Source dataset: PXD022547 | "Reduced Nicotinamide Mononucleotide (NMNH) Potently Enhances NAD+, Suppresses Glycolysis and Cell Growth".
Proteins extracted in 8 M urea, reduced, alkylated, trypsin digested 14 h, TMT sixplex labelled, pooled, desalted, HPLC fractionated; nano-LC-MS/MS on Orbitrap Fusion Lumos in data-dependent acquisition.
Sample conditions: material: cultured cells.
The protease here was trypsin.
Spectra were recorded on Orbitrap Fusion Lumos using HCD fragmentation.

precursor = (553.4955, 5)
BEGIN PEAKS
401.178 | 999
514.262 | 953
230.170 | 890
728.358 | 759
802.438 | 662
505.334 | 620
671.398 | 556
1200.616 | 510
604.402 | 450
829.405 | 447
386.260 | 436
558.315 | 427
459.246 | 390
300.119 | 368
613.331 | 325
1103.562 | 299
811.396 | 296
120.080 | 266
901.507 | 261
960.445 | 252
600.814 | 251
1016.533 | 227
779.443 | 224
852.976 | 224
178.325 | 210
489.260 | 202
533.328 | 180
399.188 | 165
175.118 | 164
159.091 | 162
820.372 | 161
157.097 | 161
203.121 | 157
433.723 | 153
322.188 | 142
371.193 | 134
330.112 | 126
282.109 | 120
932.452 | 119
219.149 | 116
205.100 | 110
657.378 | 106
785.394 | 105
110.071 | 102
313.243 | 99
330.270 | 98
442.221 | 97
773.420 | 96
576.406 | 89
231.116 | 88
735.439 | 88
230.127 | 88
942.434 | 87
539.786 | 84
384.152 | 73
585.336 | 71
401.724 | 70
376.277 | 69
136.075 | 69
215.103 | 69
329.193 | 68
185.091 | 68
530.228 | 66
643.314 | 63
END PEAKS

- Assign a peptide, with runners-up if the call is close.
  1) REDIVDTMVFK[TMT6plex]PSDVMLVHFR 0.99

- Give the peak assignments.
  y1 +R = 175.118 | y2 +F = 322.188 | y3 +H = 459.246 | y3^2 = 230.127 | y4 +V = 558.315 | y5 +L = 671.398 | y6 +M = 802.438 | y6^2 = 401.724 | y7 +V = 901.507 | y8 +D = 1016.533 | y9 +S = 1103.562 | y10 +P = 1200.616 | y10^2 = 600.814 | y11^2 +K[TMT6plex] = 779.443 | y12^2 +F = 852.976 | b3 +RED = 401.178 | b4 +I = 514.262 | b5 +V = 613.331 | b6 +D = 728.358 | b7 +T = 829.405 | b8 +M = 960.445 | y3-NH3 = 442.221 | b3-NH3 = 384.152 | b7-H2O = 811.396 | b8-H2O = 942.434 | b11-H2O^2 = 773.420 | a5 = 585.336 | a8 = 932.452 | int PS-CO = 157.097 | int PS = 185.091 | int MV-CO = 203.121 | int VD = 215.103 | int MV = 231.116 | int PSD-H2O = 282.109 | int PSD = 300.119 | int PSDV = 399.188 | int FK[TMT6plex] = 505.334 | int PSDVM = 530.228 | int VFK[TMT6plex] = 604.402 | int PSDVML = 643.314 | int K[TMT6plex]PSD = 657.378 | int MVFK[TMT6plex] = 735.439 | H immonium = 110.071 | F immonium = 120.080 | whole tag = 230.170

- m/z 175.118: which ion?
  The m/z 175.118 peak is y1, meaning the last residue (R), charge 1+.

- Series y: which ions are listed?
  y1, y2, y3, y4, y5, y6, y7, y8, y9, y10, y11 and y12.